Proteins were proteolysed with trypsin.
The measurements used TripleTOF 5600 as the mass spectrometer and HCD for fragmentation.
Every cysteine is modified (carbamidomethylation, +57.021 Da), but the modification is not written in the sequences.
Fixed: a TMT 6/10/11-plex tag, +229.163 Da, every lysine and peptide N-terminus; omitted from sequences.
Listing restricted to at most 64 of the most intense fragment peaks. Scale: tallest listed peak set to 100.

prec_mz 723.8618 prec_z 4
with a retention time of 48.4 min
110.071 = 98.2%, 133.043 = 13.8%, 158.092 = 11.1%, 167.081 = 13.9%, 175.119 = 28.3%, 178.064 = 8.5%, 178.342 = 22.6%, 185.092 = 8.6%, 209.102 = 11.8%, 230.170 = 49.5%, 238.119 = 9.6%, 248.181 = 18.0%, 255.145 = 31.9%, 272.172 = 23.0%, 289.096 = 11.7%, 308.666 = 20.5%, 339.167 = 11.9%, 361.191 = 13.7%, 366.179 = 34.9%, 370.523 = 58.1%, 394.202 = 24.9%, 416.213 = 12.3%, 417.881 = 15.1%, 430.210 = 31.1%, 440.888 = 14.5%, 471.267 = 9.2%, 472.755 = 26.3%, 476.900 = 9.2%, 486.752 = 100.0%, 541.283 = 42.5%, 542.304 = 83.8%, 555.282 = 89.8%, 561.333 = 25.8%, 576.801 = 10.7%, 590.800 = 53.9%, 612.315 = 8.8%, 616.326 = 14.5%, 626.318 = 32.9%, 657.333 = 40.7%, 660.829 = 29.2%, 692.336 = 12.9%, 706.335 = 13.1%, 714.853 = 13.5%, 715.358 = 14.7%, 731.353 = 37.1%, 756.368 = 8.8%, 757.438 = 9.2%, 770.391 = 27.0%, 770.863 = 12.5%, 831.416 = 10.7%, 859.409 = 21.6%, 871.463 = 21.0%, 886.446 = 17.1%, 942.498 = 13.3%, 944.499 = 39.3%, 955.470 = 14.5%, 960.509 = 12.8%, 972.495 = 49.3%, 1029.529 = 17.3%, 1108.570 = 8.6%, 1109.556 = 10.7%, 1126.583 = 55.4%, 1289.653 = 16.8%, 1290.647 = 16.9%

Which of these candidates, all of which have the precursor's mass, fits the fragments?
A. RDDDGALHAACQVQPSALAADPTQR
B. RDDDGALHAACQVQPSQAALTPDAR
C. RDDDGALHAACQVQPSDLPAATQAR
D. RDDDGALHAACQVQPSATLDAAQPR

D = RDDDGALHAACQVQPSATLDAAQPR.

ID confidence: 0.99
Interpreted peaks:
* 175.12 = y1
* 272.17 = y2
* 471.27 = y4
* 542.30 = y5
* 657.33 = y6
* 871.46 = y8
* 942.50 = y9
* 1029.53 = y10
* 1126.58 = y11
* 616.33 = b3
* 308.67 = b3^2
* 731.35 = b4
* 366.18 = b4^2
* 859.41 = b6
* 430.21 = b6^2
* 972.50 = b7
* 486.75 = b7^2
* 1109.56 = b8
* 555.28 = b8^2
* 370.52 = b8^3
* 590.80 = b9^2
* 394.20 = b9^3
* 626.32 = b10^2
* 417.88 = b10^3
* 706.34 = b11^2
* 158.09 = y1-NH3
* 255.15 = y2-NH3
* 1108.57 = y11-H2O
* 955.47 = b7-NH3
* 831.42 = a6
* 944.50 = a7
* 167.08 = internal PS-H2O
* 185.09 = internal PS
* 209.10 = internal HA
* 289.10 = internal CQ
* 110.07 = imm(H)
* 133.04 = imm(C(cam))
* 230.17 = cleaved tag